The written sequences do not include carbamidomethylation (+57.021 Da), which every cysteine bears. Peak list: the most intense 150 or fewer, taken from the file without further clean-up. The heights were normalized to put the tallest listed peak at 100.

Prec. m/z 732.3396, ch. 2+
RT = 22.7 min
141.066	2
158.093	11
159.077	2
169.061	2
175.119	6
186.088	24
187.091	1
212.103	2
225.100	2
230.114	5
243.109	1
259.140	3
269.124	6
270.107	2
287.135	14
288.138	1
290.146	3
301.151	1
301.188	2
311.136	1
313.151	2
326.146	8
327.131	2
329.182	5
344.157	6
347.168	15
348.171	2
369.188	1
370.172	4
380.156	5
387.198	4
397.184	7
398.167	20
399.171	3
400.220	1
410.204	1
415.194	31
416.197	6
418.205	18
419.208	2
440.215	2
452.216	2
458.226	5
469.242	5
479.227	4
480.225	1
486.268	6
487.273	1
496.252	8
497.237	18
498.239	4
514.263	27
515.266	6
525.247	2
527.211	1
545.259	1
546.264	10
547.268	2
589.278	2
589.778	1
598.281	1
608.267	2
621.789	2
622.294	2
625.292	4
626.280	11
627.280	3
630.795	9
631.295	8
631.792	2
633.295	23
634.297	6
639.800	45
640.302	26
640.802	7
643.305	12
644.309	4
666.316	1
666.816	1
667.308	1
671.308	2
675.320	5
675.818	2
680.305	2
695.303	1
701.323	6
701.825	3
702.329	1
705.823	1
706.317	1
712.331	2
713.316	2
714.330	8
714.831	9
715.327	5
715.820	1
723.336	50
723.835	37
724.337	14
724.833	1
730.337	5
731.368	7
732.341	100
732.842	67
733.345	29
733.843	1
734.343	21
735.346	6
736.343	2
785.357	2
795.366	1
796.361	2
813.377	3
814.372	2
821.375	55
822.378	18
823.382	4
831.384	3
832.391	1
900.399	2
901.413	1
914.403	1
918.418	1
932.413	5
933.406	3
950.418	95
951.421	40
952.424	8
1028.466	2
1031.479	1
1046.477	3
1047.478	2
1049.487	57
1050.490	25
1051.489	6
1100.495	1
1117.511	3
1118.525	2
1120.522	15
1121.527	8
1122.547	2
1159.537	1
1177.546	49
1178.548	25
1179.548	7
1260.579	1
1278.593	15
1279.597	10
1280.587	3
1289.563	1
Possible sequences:
#1 NATGAVESTSQAGDR - 99%
Chemical formula: C56H94N20O26
Calculated mass: 1462.6648 Da
Error: -0.1 ppm
Bond coverage: 14 of 14
Species: Homo sapiens
Annotated peaks: 141.066 [internal TG-H2O], 158.093 [a(2)], 159.077 [internal TG], 169.061 [b(2)-NH3], 175.119 [y(1)], 186.088 [b(2)], 187.091 [b(2) M+1], 212.103 [internal ATG-H2O], 230.114 [internal ATG], 259.140 [a(3)], 269.124 [b(3)-H2O], 270.107 [b(3)-NH3], 287.135 [b(3)], 288.138 [b(3) M+1], 290.146 [y(2)], 301.151 [internal ATGA], 326.146 [b(4)-H2O], 327.131 [b(4)-NH3], 329.182 [internal TGAV], 344.157 [b(4)], 347.168 [y(3)], 348.171 [y(3) M+1], 387.198 [a(5)], 397.184 [b(5)-H2O], 398.167 [b(5)-NH3], 399.171 [b(5)-NH3 M+1], 415.194 [b(5)], 416.197 [b(5) M+1], 418.205 [y(4)], 419.208 [y(4) M+1], 486.268 [a(6)], 487.273 [a(6) M+1], 496.252 [b(6)-H2O], 497.237 [b(6)-NH3], 498.239 [b(6)-NH3 M+1], 514.263 [b(6)], 515.266 [b(6) M+1], 525.247 [y(10)++], 546.264 [y(5)], 547.268 [y(5) M+1], 589.278 [y(12)++], 589.778 [y(12)++ M+1], 625.292 [b(7)-H2O], 626.280 [b(7)-NH3], 627.280 [b(7)-NH3 M+1], 630.795 [y(13)-H2O++], 631.295 [y(13)-H2O++ M+1], 631.792 [y(13)-H2O++ M+2], 633.295 [y(6)], 634.297 [y(6) M+1], 639.800 [y(13)++], 640.302 [y(13)++ M+1], 640.802 [y(13)++ M+2], 643.305 [b(7)], 644.309 [b(7) M+1], 666.316 [y(14)-H2O++], 666.816 [y(14)-H2O++ M+1], 675.320 [y(14)++], 675.818 [y(14)++ M+1], 712.331 [b(8)-H2O], 713.316 [b(8)-NH3], 723.336 [precursor-H2O++], 723.835 [precursor-H2O++ M+1], 724.337 [precursor-H2O++ M+2], 724.833 [precursor-H2O++ M+3], 730.337 [b(8)], 732.341 [precursor++], 732.842 [precursor++ M+1], 733.345 [precursor++ M+2], 733.843 [precursor++ M+3], 813.377 [b(9)-H2O], 821.375 [y(8)], 822.378 [y(8) M+1], 823.382 [y(8) M+2], 831.384 [b(9)], 832.391 [b(9) M+1], 900.399 [b(10)-H2O], 918.418 [b(10)], 932.413 [y(9)-H2O], 950.418 [y(9)], 951.421 [y(9) M+1], 952.424 [y(9) M+2], 1028.466 [b(11)-H2O], 1031.479 [y(10)-H2O], 1046.477 [b(11)], 1047.478 [b(11) M+1], 1049.487 [y(10)], 1050.490 [y(10) M+1], 1051.489 [y(10) M+2], 1100.495 [b(12)-NH3], 1117.511 [b(12)], 1120.522 [y(11)], 1121.527 [y(11) M+1], 1159.537 [y(12)-H2O], 1177.546 [y(12)], 1178.548 [y(12) M+1], 1179.548 [y(12) M+2], 1260.579 [y(13)-H2O], 1278.593 [y(13)], 1279.597 [y(13) M+1], 1289.563 [b(14)]

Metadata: The sample comes from Homo sapiens. Fragment ions were generated by HCD.